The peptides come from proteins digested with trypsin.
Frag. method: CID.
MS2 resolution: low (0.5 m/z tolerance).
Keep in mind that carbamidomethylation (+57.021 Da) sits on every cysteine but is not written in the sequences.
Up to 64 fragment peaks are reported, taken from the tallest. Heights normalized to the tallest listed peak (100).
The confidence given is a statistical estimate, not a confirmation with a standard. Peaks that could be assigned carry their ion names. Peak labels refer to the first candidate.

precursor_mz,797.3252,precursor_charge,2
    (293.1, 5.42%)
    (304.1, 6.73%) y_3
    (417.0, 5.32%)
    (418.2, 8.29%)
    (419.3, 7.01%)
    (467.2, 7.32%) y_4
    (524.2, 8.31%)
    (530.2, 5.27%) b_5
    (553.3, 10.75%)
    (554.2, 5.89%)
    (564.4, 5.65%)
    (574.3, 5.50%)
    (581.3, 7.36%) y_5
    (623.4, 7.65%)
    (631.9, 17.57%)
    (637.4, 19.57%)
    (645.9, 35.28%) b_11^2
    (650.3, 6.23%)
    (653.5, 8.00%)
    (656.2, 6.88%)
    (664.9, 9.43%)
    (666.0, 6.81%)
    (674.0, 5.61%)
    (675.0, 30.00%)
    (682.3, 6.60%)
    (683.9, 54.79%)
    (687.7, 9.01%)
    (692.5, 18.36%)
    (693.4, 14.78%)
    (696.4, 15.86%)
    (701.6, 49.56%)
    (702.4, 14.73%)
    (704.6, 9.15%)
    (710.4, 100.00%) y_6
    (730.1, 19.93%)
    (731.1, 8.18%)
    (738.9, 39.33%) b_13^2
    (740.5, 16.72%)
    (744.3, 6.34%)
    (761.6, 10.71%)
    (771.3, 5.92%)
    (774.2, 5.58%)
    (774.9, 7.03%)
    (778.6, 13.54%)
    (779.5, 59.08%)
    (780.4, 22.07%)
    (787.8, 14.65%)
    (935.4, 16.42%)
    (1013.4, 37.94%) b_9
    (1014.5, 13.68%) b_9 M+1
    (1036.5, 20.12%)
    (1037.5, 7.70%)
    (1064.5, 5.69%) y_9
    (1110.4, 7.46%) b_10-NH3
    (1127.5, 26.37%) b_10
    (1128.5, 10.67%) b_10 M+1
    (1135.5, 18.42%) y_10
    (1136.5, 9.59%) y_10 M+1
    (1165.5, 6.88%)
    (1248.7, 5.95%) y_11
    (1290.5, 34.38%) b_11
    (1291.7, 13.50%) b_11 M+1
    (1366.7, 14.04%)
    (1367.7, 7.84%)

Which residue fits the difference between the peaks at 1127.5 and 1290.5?
Gap of 163.0 observed, consistent with residue mass 163.1 for tyrosine (Y).

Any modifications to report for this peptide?
No, none.

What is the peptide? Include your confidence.
ANCIACHGENYEGV
Probability correct: 99%